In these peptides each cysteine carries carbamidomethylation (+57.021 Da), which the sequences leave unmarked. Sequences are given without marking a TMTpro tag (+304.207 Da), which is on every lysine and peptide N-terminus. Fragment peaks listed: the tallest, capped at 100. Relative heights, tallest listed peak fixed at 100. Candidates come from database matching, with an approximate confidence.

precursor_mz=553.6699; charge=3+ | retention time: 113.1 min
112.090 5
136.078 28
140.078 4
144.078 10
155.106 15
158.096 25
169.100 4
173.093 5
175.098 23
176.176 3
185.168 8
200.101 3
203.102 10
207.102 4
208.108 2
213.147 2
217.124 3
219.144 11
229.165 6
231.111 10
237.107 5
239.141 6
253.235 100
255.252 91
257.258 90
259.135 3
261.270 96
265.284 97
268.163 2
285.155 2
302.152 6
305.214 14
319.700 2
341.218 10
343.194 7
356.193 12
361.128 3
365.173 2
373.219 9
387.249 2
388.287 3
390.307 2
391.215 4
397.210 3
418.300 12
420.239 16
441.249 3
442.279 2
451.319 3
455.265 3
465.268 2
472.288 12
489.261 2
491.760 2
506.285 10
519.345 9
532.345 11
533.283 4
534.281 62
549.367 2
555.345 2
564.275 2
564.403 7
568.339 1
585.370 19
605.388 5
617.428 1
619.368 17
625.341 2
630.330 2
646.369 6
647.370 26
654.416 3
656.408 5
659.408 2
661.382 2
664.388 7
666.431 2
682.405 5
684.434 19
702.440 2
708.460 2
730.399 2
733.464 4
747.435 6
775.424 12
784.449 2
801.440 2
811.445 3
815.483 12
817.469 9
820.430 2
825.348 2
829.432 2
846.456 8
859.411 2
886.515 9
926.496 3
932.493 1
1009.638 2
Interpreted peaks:
136.078 Y immonium
305.214 cleaved tag
390.307 a1+
418.300 b1+
451.319 y1+
519.345 b2+
564.403 y2+
654.416 a3+
664.388 b3-H2O+
682.405 b3+
811.445 b4+
Interpretation: LTYENGLLK
Posterior probability: 90%
Modifications: only the fixed ones | Calculated monoisotopic mass: 1657.9900 Da | Error: -1.3 ppm | Bond coverage: 6 of 8 | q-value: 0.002 | Order taken from the database: N5-L7
Apparently also in the isolation window: DNIQAMVIVPTR/3 at m/z 554.32, with y3+ 373.219, y4+ 472.288, b2+ 534.281, y5+ 585.370, b3+ 647.370, y6+ 684.434, b4+ 775.424, y7+ 815.483, y8+ 886.515

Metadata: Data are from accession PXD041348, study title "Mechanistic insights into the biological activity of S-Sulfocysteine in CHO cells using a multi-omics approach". Biological source: Cricetulus griseus. Sample details: run type: fraction series; strain: CHO-K1 GS; material: cells; extract: tryptic peptides, high pH reversed-phase fraction; fraction: fraction 3. The protein sample was treated with trypsin for digestion. Analysis was carried out on timsTOF Pro.